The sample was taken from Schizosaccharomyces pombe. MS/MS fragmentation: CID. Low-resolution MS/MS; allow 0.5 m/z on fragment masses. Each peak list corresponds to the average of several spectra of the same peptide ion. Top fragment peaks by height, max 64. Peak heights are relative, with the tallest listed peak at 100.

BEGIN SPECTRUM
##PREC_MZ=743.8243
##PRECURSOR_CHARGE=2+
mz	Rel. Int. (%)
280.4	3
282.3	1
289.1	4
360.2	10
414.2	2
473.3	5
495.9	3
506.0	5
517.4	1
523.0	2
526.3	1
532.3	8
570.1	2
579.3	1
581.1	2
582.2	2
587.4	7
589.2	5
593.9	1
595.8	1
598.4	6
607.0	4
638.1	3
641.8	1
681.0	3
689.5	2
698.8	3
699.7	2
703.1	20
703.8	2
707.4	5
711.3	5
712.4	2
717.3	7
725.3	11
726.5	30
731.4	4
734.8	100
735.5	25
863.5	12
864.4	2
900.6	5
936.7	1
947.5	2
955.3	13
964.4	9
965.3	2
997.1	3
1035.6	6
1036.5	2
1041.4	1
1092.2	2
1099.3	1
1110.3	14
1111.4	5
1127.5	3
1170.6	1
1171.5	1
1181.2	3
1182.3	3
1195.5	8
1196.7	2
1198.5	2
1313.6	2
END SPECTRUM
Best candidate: QYC(+57.02)ATEM(+15.99)NLANR (99%)
Mods: carbamidomethylation on C3 and oxidation on M7 | Formula: C59H95N19O22S2 | Monoisotopic mass: 1485.6340 Da | Intensity explained: 53% | Species: Schizosaccharomyces pombe | Order not fixed by the main ion series: Q1-Y2, E6-M7, N11-R12
Fragment matches: {"289.1": "y2", "360.2": "y3", "473.3": "y4", "587.4": "y5", "598.4": "y10++", "717.3": "y6-NH3", "725.3": "a6", "734.8": "parent-H2O++", "863.5": "y7", "864.4": "y7 isotope", "964.4": "y8", "965.3": "y8 isotope", "1035.6": "y9", "1036.5": "y9 isotope", "1110.3": "b9-NH3", "1111.4": "b9-NH3 isotope", "1127.5": "b9", "1195.5": "y10", "1196.7": "y10 isotope", "1198.5": "b10"}